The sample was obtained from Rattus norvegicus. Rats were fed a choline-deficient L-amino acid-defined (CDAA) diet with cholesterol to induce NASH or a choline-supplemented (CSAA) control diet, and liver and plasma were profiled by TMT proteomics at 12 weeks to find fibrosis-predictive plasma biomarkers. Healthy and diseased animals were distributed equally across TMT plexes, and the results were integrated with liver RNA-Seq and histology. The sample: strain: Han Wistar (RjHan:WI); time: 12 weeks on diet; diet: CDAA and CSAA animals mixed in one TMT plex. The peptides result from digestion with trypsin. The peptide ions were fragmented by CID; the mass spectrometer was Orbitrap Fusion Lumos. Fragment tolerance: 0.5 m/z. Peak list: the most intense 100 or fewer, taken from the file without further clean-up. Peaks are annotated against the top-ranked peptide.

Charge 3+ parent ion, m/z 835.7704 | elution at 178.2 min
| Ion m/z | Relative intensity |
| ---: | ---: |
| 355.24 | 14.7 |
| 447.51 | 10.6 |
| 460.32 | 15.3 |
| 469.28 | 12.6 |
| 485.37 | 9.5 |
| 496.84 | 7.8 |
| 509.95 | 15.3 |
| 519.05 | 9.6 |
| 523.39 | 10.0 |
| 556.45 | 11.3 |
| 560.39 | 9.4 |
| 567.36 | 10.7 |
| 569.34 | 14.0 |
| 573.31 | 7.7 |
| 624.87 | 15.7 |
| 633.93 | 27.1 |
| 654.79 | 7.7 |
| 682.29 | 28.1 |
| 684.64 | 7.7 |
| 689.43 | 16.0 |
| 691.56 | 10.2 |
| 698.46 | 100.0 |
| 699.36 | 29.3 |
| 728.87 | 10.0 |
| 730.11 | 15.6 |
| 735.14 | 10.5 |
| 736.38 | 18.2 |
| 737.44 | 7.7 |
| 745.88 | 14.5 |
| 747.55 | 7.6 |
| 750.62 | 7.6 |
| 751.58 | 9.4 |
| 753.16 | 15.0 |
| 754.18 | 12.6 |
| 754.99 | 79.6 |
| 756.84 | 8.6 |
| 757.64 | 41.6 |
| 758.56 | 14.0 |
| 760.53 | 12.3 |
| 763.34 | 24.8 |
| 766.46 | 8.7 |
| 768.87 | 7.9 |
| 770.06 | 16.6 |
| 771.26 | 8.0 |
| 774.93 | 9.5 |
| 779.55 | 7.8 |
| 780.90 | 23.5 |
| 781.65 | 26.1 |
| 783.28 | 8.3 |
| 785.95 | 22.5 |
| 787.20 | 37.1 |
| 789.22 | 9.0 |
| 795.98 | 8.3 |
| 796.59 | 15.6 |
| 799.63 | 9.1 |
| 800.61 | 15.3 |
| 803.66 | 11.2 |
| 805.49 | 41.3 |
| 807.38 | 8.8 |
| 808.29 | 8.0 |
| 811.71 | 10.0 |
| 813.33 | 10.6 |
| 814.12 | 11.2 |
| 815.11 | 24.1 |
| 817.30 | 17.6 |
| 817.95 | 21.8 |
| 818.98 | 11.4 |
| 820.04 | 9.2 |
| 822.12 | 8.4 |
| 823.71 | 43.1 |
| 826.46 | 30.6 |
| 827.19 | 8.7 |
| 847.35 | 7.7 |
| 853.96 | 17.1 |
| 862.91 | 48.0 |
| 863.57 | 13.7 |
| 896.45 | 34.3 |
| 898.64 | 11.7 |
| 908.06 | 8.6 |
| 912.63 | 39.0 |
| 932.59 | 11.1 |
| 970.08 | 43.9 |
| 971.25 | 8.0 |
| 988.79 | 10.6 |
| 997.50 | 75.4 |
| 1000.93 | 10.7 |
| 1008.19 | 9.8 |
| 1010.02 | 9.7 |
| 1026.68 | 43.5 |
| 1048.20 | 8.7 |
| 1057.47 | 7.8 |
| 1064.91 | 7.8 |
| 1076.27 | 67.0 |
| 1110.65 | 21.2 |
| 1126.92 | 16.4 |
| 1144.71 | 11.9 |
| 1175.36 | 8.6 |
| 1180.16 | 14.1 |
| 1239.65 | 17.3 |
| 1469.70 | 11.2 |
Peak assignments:
355.24: y3
567.36: y5
682.29: y6
896.45: y8
997.50: y9
1110.65: y10
1239.65: y11
684.64: y12++
1469.70: y13
469.28: b6++
519.05: b7++
569.34: b8++
633.93: b9++
698.46: b10++
754.99: b11++
805.49: b12++
862.91: b13++
912.63: b14++
970.08: b15++
1026.68: b16++
1076.27: b17++
1144.71: b18++
1180.16: b19++
787.20: b19+++
Putative peptide: [+229.1629]-LQVEHTVTEEITDVDLVHAQ - high
Mods: a TMT 6/10/11-plex tag on the N-terminus | Molecular formula: C106[13C]4H178N27[15N]O38 | Share of listed intensity explained: 45% | Backbone bonds with an ion: 14 of 19 | Protein: Pyruvate carboxylase, mitochondrial (Pc, P52873) | Location: 329-348 | Observed mass: 2504.289 Da | Cleavage: one end was not made by the enzyme | Stretches of unproven order: L1-T6